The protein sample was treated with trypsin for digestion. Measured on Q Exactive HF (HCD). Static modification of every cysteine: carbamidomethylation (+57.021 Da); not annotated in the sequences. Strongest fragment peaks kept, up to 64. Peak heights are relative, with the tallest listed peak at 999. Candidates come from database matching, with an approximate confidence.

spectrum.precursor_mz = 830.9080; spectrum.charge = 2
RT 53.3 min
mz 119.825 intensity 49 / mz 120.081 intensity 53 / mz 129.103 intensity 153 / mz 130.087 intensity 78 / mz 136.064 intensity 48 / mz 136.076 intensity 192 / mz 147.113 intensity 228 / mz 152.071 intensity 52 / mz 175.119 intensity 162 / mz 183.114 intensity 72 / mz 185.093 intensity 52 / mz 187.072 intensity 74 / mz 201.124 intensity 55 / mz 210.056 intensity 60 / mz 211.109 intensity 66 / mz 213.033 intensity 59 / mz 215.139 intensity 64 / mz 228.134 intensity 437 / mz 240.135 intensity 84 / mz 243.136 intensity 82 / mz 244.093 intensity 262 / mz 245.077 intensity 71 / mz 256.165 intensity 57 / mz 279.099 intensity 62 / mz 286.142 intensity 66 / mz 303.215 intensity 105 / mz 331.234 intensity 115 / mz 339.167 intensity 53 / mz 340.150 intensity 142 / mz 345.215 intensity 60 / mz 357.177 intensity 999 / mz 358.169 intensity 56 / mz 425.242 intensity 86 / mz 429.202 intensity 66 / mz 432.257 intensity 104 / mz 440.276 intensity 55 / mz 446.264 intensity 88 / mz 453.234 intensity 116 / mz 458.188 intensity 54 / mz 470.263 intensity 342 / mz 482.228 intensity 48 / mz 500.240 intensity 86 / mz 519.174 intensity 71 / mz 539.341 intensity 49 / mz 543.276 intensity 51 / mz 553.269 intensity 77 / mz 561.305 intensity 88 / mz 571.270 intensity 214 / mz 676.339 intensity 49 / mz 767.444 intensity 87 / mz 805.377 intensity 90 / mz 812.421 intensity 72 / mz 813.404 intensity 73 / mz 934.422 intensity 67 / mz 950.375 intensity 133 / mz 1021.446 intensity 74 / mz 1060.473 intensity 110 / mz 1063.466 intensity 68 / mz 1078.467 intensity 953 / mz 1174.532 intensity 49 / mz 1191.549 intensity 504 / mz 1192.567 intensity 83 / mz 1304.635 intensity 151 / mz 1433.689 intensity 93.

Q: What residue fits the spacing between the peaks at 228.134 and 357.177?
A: The observed gap, 129.043, agrees with the residue mass of glutamate (E), 129.043.

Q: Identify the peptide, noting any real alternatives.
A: INELIGSEEDEERK
Reliability: 99%
Alternative assignments: -

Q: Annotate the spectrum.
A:
y1	147.113
y2	303.215
y3	432.257
y4	561.305
y6	805.377
y7	934.422
y8	1021.446
y9	1078.467
y10	1191.549
y11	1304.635
y12	1433.689
b2	228.134
b3	357.177
b4	470.263
y1-H2O	129.103
y1-NH3	130.087
y10-NH3	1174.532
b2-NH3	211.109
b3-H2O	339.167
b3-NH3	340.150
b4-NH3	453.234
internal-EL-CO	215.139
internal-EL	243.136
internal-NE	244.093
internal-ED	245.077

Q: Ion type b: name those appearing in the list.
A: b2, b3 and b4.

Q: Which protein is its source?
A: Mitochondrial import receptor subunit tomm-70 (tomm-70, Q02335, Caenorhabditis elegans), residues 281 to 294.